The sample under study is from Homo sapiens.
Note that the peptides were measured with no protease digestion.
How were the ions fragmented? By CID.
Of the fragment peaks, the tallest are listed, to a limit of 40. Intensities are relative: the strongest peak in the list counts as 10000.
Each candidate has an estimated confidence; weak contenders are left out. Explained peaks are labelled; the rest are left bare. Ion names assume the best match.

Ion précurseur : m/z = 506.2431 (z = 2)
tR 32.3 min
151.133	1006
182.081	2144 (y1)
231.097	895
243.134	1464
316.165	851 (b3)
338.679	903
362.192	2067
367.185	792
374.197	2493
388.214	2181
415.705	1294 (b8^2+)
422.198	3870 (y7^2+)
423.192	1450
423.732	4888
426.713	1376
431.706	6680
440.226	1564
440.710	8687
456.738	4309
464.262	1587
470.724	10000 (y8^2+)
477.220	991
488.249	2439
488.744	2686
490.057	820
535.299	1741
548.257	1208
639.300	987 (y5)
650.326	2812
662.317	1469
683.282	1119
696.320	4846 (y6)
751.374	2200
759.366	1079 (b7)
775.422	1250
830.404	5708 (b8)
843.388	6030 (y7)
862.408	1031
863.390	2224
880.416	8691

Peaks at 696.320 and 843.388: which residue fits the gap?
With a residue mass of 147.068, phenylalanine (F) matches the gap of 147.068.

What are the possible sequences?
APFGEKEAY
Match probability: 99%
Likely interfering peptide: QHVVADTEL, 2+, precursor 506.26. Ions: y3 (362.192), b4 (464.262), y4 (477.220), b5 (535.299), y5 (548.257), b6 (650.326), b7 (751.374), b8 (880.416)